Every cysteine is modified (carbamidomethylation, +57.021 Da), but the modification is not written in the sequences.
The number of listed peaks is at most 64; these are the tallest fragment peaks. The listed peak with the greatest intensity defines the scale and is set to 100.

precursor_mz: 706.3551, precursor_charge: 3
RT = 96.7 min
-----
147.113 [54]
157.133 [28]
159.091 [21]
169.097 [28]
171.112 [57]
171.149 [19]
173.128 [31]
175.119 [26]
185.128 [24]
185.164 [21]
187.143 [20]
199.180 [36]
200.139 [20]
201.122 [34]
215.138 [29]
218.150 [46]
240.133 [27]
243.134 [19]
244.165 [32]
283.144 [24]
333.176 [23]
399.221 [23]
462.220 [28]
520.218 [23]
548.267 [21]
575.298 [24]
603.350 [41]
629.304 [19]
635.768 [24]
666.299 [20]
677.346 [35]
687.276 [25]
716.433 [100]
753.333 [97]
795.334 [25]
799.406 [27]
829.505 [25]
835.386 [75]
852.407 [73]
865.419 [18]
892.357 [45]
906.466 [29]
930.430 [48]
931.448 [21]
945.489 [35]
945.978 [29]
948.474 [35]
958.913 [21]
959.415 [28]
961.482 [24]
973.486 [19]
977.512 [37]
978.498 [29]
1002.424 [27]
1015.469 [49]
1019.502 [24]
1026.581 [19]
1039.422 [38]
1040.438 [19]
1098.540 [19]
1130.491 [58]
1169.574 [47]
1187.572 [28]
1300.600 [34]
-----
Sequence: VATYVHQMPAAIEMIEDAK
Certainty: very strong
Formula: C93H149N23O29S2; Monoisotopic mass: 2116.0333 Da; Mass error: +4.8 ppm; Explained intensity: 28%; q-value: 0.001
What each peak is:
y1+	147.113
b2+	171.112
y2-H2O+	200.139
y2-NH3+	201.122
y2+	218.150
internal PAA	240.133
a3+	244.165
y3+	333.176
y4+	462.220
y5+	575.298
b7+	799.406
y7+	835.386
y8-NH3+	931.448
y8+	948.474
y9+	1019.502
b10+	1098.540
b11+	1169.574
Likely interfering peptide: IGLDYVSCSPFR, charge 2, m/z 707.34; its peaks: y1+ 175.119, b4+ 399.221, y5+ 666.299, y6+ 753.333, y7+ 852.407, y8+ 1015.469, y9+ 1130.491, y11+ 1300.600

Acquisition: The enzyme used for digestion was trypsin.